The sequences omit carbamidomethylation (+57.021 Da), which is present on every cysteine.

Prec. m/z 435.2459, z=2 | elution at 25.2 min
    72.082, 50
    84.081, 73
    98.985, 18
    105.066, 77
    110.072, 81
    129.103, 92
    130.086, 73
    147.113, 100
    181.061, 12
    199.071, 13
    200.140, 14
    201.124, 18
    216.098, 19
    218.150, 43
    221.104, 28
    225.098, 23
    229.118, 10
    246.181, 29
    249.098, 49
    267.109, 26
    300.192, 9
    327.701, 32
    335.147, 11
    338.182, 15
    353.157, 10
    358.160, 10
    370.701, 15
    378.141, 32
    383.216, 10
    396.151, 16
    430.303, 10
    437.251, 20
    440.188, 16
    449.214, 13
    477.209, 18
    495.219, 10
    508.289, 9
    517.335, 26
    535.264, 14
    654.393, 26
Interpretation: SQHSLVAK (confidence 0.99)
Modified residues: none; Formula: C37H64N12O12; Calculated mass: 868.4767 Da; Precursor error: +0.7 ppm; Intensity explained: 68%; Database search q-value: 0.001; Neutral mass: 868.477 Da
Ions assigned: 72.082: imm. V; 84.081: imm. K-NH3; 110.072: imm. H; 129.103: y1-H2O; 130.086: y1-NH3; 147.113: y1; 199.071: b2-NH3; 200.140: y2-H2O; 201.124: y2-NH3; 216.098: b2; 218.150: y2; 225.098: int HS; 300.192: y3-NH3; 327.701: y6^2+; 335.147: b3-H2O; 338.182: int HSL; 353.157: b3; 383.216: y7-NH3^2+; 430.303: y4; 437.251: int HSLV; 440.188: b4; 517.335: y5; 535.264: b5-H2O; 654.393: y6

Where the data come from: Recorded for this sample: organism: Pleuromamma xiphias; material: whole body (single copepod); setting: open ocean, subtropical Atlantic, plankton tow. Digested with trypsin. Measured on Q Exactive (HCD).